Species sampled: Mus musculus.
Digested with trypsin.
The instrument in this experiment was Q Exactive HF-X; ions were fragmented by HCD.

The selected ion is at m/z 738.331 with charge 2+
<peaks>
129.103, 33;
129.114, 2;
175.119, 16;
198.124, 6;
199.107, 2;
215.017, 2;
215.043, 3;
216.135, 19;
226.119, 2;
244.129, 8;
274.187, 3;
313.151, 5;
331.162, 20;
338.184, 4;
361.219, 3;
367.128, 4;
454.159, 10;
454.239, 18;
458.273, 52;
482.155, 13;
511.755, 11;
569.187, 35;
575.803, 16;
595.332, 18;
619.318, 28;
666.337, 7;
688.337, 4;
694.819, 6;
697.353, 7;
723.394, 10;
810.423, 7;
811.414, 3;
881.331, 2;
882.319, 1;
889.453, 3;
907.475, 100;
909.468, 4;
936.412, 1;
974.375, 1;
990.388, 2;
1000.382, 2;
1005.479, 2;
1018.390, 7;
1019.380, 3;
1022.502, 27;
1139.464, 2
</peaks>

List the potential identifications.
1. SC[+47.9847]SKDPSGAHPSVR (90%)

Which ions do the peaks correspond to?
907.48: y9; 458.27: y4; 569.19: b5; 619.32: y12++; 1022.50: y10; 331.16: int. SKD; 216.14: int. SK; 454.24: y9++; 595.33: y5; 575.80: y11++; 175.12: y1; 482.16: int. C[+47.9847]SKD; 511.76: y10++; 454.16: b4; 723.39: y7; 244.13: int. KD; 1018.39: b10; 810.42: y8; 198.12: int. SK-H2O; 694.82: y13++; 313.15: int. PSGA; 367.13: int. C[+47.9847]SK; 274.19: y2; 361.22: y3; 881.33: b9; 129.11: R immonium; 1005.48: y10-NH3; 1000.38: b10-H2O

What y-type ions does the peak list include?
y1, y2, y3, y4, y5, y7, y8, y9, y10, y11, y12 and y13.

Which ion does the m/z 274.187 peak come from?
m/z 274.187 represents y2, namely the last 2 residues (VR), charge 1+.

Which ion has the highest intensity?
m/z 907.475 is identified as y9, representing the last 9 residues (PSGAHPSVR), charge 1+.

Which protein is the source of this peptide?
KH domain-containing, RNA-binding, signal transduction-associated protein 1 (Khdrbs1, Q60749), residues 18 to 31.